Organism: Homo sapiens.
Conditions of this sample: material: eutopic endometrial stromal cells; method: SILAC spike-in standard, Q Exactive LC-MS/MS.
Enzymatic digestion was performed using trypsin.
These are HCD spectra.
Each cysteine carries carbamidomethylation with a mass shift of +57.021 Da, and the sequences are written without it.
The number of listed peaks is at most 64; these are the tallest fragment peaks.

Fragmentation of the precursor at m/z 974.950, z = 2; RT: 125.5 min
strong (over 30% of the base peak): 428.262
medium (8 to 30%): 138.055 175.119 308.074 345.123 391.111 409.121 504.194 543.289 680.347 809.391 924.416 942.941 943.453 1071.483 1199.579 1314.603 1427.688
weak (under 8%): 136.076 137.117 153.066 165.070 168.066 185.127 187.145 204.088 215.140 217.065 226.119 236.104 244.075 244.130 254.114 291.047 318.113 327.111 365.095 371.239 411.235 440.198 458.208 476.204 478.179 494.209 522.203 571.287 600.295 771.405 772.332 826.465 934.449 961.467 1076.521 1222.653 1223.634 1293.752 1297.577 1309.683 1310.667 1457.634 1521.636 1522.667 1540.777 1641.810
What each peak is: 175.119 [y1], 371.239 [y3], 428.262 [y4], 543.289 [y5], 680.347 [y6], 809.391 [y7], 924.416 [y8], 1071.483 [y9], 1199.579 [y10], 600.295 [y10^2+], 1314.603 [y11], 1427.688 [y12], 1540.777 [y13], 1641.810 [y14], 308.074 [b2], 409.121 [b3], 522.203 [b4], 1521.636 [b12], 411.235 [y4-NH3], 1297.577 [y11-NH3], 244.075 [b2-CH4SO], 345.123 [b3-CH4SO], 391.111 [b3-H2O], 458.208 [b4-CH4SO], 504.194 [b4-H2O], 571.287 [b5-CH4SO], 1457.634 [b12-CH4SO], 494.209 [a4], 187.145 [internal-TL-CO], 215.140 [internal-TL], 244.130 [internal-DK]
Proposed sequence: M(ox)CTLIDKFDEHDGPVR
Match confidence: confident, 99%
Other contenders: n/a
Mods: oxidation on M1 | Formula: C82H129N23O28S2 | Theoretical neutral mass: 1947.8819 Da | Intensity explained: 75% | From protein: Coatomer subunit alpha (COPA, P53621) | Location: 40-55 | Organism: Homo sapiens | Precursor neutral mass: 1947.885 Da | Order not fixed by the main ion series: M1-C2, P14-V15